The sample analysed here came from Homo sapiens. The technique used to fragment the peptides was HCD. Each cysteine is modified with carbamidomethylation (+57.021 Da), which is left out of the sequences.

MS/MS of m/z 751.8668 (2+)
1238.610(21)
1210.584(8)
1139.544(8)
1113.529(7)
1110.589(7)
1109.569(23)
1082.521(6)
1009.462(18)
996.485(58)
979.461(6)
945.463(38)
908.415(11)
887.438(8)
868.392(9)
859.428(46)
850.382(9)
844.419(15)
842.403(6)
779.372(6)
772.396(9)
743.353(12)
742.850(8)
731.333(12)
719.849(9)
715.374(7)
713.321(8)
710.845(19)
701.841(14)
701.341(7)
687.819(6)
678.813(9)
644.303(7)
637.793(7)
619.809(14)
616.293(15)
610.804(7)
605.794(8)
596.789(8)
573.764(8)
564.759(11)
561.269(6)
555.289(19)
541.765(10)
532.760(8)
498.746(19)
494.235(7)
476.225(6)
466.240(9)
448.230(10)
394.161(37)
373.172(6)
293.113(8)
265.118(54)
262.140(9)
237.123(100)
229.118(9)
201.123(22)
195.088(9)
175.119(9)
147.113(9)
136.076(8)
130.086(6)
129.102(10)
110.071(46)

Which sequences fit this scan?
TYELHSRPEQDK
Probability correct: 0.99

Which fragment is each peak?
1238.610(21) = y10
1210.584(8) = ?
1139.544(8) = ?
1113.529(7) = b9
1110.589(7) = ?
1109.569(23) = y9
1082.521(6) = ?
1009.462(18) = ?
996.485(58) = y8
979.461(6) = y8-NH3
945.463(38) = ?
908.415(11) = ?
887.438(8) = b7
868.392(9) = ?
859.428(46) = y7
850.382(9) = ?
844.419(15) = ?
842.403(6) = y7-NH3
779.372(6) = ?
772.396(9) = y6
743.353(12) = precursor-NH3++
742.850(8) = ?
731.333(12) = b6
719.849(9) = ?
715.374(7) = ?
713.321(8) = b6-H2O
710.845(19) = ?
701.841(14) = ?
701.341(7) = y11++
687.819(6) = ?
678.813(9) = b11++
644.303(7) = b5
637.793(7) = ?
619.809(14) = y10++
616.293(15) = y5
610.804(7) = y10-H2O++
605.794(8) = ?
596.789(8) = ?
573.764(8) = ?
564.759(11) = ?
561.269(6) = ?
555.289(19) = y9++
541.765(10) = ?
532.760(8) = ?
498.746(19) = y8++
494.235(7) = ?
476.225(6) = ?
466.240(9) = ?
448.230(10) = ?
394.161(37) = b3
373.172(6) = y3-NH3
293.113(8) = YE internal
265.118(54) = b2
262.140(9) = y2
237.123(100) = a2
229.118(9) = ?
201.123(22) = ?
195.088(9) = ?
175.119(9) = ?
147.113(9) = y1
136.076(8) = Imm-Y
130.086(6) = y1-NH3
129.102(10) = y1-H2O
110.071(46) = Imm-H

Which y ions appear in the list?
y1, y2, y5, y6, y7, y8, y9, y10 and y11.

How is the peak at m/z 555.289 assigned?
What appears at m/z 555.289 is y9++, namely the last 9 residues (LHSRPEQDK), charge 2+.

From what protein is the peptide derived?
Dynactin subunit 2 (DCTN2, Q13561), residues 206 to 217.

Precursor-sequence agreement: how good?
Calculated m/z: 751.8653; error: +1.9 ppm.